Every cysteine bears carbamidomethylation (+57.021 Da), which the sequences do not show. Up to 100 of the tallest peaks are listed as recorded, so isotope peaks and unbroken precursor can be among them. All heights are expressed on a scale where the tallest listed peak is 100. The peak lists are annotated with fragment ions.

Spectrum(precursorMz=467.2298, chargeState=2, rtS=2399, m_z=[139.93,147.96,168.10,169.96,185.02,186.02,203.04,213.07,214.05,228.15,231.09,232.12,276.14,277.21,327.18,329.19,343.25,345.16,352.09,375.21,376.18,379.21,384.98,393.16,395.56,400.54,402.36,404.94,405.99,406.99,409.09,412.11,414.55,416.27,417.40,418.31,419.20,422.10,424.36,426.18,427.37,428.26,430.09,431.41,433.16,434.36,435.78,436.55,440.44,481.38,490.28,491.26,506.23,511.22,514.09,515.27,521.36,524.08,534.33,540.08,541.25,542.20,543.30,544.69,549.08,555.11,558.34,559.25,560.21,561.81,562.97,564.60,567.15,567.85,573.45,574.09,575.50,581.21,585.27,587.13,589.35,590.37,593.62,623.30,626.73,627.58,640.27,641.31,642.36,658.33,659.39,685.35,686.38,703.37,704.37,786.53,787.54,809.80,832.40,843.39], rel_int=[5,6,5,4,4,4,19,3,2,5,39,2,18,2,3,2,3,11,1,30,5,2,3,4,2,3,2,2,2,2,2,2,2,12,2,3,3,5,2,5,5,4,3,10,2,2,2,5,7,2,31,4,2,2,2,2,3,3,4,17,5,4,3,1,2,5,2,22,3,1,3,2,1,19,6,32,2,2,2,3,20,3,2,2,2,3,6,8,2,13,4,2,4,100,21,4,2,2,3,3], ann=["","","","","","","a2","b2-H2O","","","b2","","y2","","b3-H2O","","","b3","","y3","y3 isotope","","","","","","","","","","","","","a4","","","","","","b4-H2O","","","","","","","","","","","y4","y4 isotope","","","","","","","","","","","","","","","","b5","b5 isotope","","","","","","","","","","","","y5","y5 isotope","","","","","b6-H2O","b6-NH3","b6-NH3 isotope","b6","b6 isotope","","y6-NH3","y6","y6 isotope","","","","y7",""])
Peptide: TENVDVKE (firm)
Chemical formula: C38H64N10O17
Precursor error: -0.0 ppm
Explained intensity: 58%
Bond coverage: 6 of 7
Species: Schizosaccharomyces pombe
Neutral mass: 932.445 Da
Order not fixed by the main ion series: K7-E8

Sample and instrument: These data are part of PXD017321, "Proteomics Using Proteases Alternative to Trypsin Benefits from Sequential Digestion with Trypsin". Source species: Schizosaccharomyces pombe OY26. Instrument = LTQ Orbitrap Elite; fragmentation = CID. MS2 resolution: low (0.5 m/z tolerance).